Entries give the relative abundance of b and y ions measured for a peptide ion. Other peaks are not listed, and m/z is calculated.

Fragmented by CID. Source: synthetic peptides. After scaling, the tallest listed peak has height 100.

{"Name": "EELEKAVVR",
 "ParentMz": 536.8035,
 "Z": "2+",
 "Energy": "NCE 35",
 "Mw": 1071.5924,
 "mz": [175.119,259.092,274.187,373.256,407.761,444.293,472.282,501.219,572.388,701.430,814.515],
 "i": [11.11,22.22,11.11,33.33,100.00,77.78,44.43,11.11,66.65,55.57,33.33],
 "annotation": ["y1","b2","y2","y3","y7 2+","y4","y8 2+","b4","y5","y6","y7"]}

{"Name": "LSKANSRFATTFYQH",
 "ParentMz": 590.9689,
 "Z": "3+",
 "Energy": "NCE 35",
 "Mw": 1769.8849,
 "mz": [200.631,201.123,284.135,329.218,348.161,379.219,398.685,400.255,447.199,452.754,488.272,507.738,514.298,538.796,594.267,601.330,629.304,662.854,686.326,695.315,721.844,744.386,757.432,785.892,796.362,808.415,829.408,867.400,1014.468],
 "i": [2.08,4.17,4.17,2.08,2.08,4.17,4.17,6.25,6.25,6.25,8.33,10.42,10.42,12.50,2.08,2.08,8.33,16.66,18.75,14.59,100.00,79.15,12.50,45.83,12.50,64.60,29.17,4.17,2.08],
 "annotation": ["b4 2+","b2","y2","b3","y5 2+","b7 2+","y6 2+","b4","y3","b8 2+","b9 2+","y8 2+","b5","b10 2+","y4","b6","y10 2+","b12 2+","y11 2+","y5","y12 2+","b13 2+","b7","y13 2+","y6","b14 2+","y14 2+","y7","y8"]}

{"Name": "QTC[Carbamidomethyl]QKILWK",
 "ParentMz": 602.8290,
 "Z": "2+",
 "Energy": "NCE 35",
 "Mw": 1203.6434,
 "mz": [230.114,333.192,390.144,446.276,488.276,518.203,529.776,538.800,559.360,646.298,687.455,759.382,815.514,872.466,975.544,1058.545,1076.592],
 "i": [4.35,100.00,13.05,100.00,34.79,13.05,91.31,52.20,73.93,8.70,34.79,26.10,26.10,52.20,52.20,73.93,17.40],
 "annotation": ["b2","y2","b3","y3","y7 2+","b4","b8 2+","y8 2+","y4","b5","y5","b6","y6","b7","y7","b8","y8"]}

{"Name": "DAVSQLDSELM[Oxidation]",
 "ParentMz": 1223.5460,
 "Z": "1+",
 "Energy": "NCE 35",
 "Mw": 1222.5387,
 "mz": [495.212,501.230,610.239,614.314,723.323,729.341,816.373,851.382,938.414,945.416,1037.482,1058.500,1108.519],
 "i": [4.00,3.00,6.00,15.00,18.99,16.00,14.00,10.00,32.01,75.00,9.00,100.00,3.00],
 "annotation": ["y4","b5","y5","b6","y6","b7","b8","y7","y8","b9","y9","b10","y10"]}

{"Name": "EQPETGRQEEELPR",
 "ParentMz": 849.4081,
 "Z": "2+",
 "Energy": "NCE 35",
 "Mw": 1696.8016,
 "mz": [272.172,385.256,514.298,528.775,607.810,643.341,672.331,713.826,720.857,762.352,772.384,784.887,798.374,900.442,926.433,1055.475,1056.543,1184.518,1313.560,1426.645,1523.697],
 "i": [6.82,26.15,27.27,4.54,59.08,26.15,2.27,3.41,19.32,3.41,9.09,100.00,9.09,9.09,3.41,15.91,9.09,22.73,27.27,17.04,5.68],
 "annotation": ["y2","y3","y4","y8 2+","y10 2+","y5","y11 2+","b12 2+","y12 2+","b13 2+","y6","y13 2+","b7","y7","b8","b9","y8","b10","b11","b12","b13"]}